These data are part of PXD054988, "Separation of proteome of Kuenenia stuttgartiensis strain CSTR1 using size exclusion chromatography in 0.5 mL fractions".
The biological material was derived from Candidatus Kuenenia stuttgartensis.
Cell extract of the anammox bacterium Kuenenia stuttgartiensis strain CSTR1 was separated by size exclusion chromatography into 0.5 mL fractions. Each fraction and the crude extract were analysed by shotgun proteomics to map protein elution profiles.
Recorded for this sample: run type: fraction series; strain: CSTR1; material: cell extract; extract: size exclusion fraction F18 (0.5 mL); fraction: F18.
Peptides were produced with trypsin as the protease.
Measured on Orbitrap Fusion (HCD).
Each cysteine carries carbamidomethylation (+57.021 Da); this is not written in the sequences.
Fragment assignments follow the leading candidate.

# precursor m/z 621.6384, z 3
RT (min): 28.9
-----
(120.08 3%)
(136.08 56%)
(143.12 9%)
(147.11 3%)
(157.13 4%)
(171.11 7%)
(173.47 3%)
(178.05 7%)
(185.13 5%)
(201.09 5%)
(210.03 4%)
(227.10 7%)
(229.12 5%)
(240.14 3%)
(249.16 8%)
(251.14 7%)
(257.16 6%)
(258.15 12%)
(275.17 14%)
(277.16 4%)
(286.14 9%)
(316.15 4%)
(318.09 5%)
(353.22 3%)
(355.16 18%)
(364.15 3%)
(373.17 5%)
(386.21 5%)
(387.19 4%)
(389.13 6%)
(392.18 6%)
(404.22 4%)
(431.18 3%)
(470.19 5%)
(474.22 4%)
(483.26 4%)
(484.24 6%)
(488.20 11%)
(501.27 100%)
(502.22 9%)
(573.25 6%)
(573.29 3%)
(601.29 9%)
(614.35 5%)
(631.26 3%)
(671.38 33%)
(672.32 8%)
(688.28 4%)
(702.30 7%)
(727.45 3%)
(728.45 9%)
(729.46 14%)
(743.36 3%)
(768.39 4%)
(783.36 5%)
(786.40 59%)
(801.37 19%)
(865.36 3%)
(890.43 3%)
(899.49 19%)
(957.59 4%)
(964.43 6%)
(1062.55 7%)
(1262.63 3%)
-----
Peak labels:
y4: 501.27
y7: 786.40
imm(Y): 136.08
y6: 671.38
y8: 899.49
b8: 801.37
b4-H2O: 355.16
y2: 275.17
a3: 258.15
b5: 488.20
b6: 601.29
b3: 286.14
a2: 143.12
internal YL-CO: 249.16
b7: 672.32
y4^2: 251.14
y9: 1062.55
b2: 171.11
internal PE: 227.10
internal ADSD: 389.13
y2-H2O: 257.16
y4-NH3: 484.24
internal YLD: 392.18
b9: 964.43
internal DSD: 318.09
internal DI: 229.12
b4: 373.17
y5: 614.35
internal IA: 185.13
y3-H2O: 386.21
b5-H2O: 470.19
internal AE: 201.09
b8-H2O: 783.36
y4-H2O: 483.26
y3: 404.22
internal IA-CO: 157.13
y3-NH3: 387.19
internal SDI: 316.15
internal YL: 277.16
y7-H2O: 768.39
internal AEY: 364.15
internal DSDI: 431.18
y1: 147.11
y11: 1262.63
a6: 573.29
Sequence: VADSDIAEYLDGLPEQK, confident
Mods: none
Intensity explained: 85%
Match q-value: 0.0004
From protein: Nitrogen fixation protein NifU (nifU, Q1Q2D7)
Measured neutral mass: 1861.893 Da
Residues the ladder does not order: V1-A2